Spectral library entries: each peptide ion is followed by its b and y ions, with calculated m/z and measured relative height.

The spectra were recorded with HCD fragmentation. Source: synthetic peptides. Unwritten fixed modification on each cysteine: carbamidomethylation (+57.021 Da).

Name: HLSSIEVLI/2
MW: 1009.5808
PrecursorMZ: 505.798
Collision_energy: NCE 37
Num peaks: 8
132.102 36 y1
245.186 25 y2
251.150 56 b2
338.182 16 b3
425.214 15 b4
538.298 19 b5
667.341 100 b6
766.409 23 b7

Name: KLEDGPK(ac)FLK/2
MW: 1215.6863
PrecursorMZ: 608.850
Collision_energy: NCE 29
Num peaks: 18
147.113 49 y1
242.186 22 b2
260.197 33 y2
371.229 13 b3
405.721 16 b7(2+)
407.265 29 y3
479.256 10 b8(2+)
486.256 46 b4
543.277 5 b5
544.803 2 y9(2+)
674.424 16 y5
731.445 83 y6
810.436 33 b7
846.472 43 y7
957.504 76 b8
975.515 100 y8
1070.588 37 b9
1088.599 83 y9

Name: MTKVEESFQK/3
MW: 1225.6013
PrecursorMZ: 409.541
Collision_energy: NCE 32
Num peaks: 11
147.113 100 y1
255.140 6 y4(2+)
275.171 28 y2
422.240 40 y3
460.259 57 b4
497.764 29 y8(2+)
509.272 54 y4
548.288 20 y9(2+)
638.314 25 y5
767.357 63 y6
866.425 100 y7

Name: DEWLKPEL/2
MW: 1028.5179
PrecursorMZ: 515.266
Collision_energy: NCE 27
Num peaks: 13
132.102 15 y1
245.077 59 b2
261.145 2 y2
358.197 58 y3
393.231 35 y6(2+)
431.156 35 b3
449.719 2 b7(2+)
486.292 58 y4
544.240 9 b4
599.376 69 y5
769.388 2 b6
785.456 100 y6
898.430 16 b7

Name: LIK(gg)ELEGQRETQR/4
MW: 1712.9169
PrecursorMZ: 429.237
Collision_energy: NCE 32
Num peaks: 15
175.119 19 y1
227.175 11 b2
303.178 5 y2
345.188 3 y5(2+)
356.224 3 b5(2+)
404.225 10 y3
409.217 5 y6(2+)
437.728 89 y7(2+)
496.590 4 y11(3+)
502.249 100 y8(2+)
533.268 8 y4
558.791 69 y9(2+)
598.356 4 b4
623.313 79 y10(2+)
744.382 11 y11(2+)

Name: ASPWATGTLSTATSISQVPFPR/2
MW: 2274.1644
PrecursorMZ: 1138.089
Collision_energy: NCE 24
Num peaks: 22
272.172 7 y2
442.208 5 b4
513.246 15 b5
516.293 75 y4
614.293 8 b6
615.361 22 y5
772.362 7 b8
830.452 40 y7
885.446 15 b9
943.536 9 y8
972.479 7 b10
1030.568 20 y9
1059.055 100 y20(2+)
1131.616 25 y10
1202.653 18 y11
1390.733 57 y13
1503.817 20 y14
1604.864 7 y15
1661.886 34 y16
1759.886 16 b18
1762.933 24 y17
1833.970 8 y18

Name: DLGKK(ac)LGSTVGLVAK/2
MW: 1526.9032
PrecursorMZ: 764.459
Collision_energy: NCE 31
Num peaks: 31
147.113 23 y1
218.150 42 y2
229.118 12 b2
286.140 5 b3
317.218 31 y3
414.235 10 b4
430.302 7 y4
487.324 29 y5
549.811 15 b11(2+)
557.845 4 y11(2+)
584.340 46 b5
586.392 9 y6
606.353 4 b12(2+)
621.893 27 y12(2+)
650.403 54 y13(2+)
687.440 8 y7
697.424 36 b6
706.945 32 y14(2+)
754.446 9 b7
774.472 15 y8
831.493 100 y9
841.478 4 b8
942.525 3 b9
944.578 94 y10
1041.594 7 b10
1098.615 17 b11
1114.683 76 y11
1211.699 18 b12
1299.799 8 y13
1310.768 10 b13
1381.805 5 b14

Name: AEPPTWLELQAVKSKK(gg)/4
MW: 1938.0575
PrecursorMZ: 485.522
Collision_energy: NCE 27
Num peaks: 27
201.087 22 b2
261.156 5 y1
298.140 2 b3
302.692 1 y4(2+)
352.227 2 y5(2+)
387.745 3 y6(2+)
395.193 1 b4
419.922 4 y10(3+)
451.775 7 y7(2+)
476.283 10 y3
481.949 1 y11(3+)
496.240 3 b5
508.317 22 y8(2+)
547.982 10 y13(3+)
572.838 54 y9(2+)
580.333 100 y14(3+)
604.378 9 y4
629.380 35 y10(2+)
682.320 17 b6
703.446 5 y5
722.420 8 y11(2+)
772.943 4 y12(2+)
774.483 9 y6
795.404 2 b7
821.470 8 y13(2+)
902.542 2 y7
1015.626 1 y8

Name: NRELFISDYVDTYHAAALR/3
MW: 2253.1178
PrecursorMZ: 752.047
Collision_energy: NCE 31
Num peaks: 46
175.119 19 y1
271.151 3 b2
288.203 5 y2
319.690 55 y6(2+)
330.677 3 b5(2+)
359.240 11 y3
387.219 8 b6(2+)
400.194 4 b3
401.222 12 y7(2+)
430.277 33 y4
430.735 4 b7(2+)
451.746 25 y8(2+)
488.248 14 b8(2+)
501.314 84 y5
509.259 21 y9(2+)
513.278 15 b4
558.793 14 y10(2+)
569.780 6 b9(2+)
619.314 2 b10(2+)
638.373 83 y6
640.325 17 y11(2+)
660.346 48 b5
676.828 3 b11(2+)
697.839 4 y12(2+)
727.352 5 b12(2+)
741.355 7 y13(2+)
773.430 32 b6
797.897 1 y14(2+)
801.437 38 y7
860.462 11 b7
877.413 10 b14(2+)
902.484 35 y8
912.931 9 b15(2+)
948.450 7 b16(2+)
975.489 100 b8
983.968 7 b17(2+)
1017.511 89 y9
1116.580 25 y10
1138.553 41 b9
1237.621 12 b10
1279.643 3 y11
1352.648 18 b11
1394.670 3 y12
1453.696 6 b12
1481.702 2 y13
1616.759 6 b13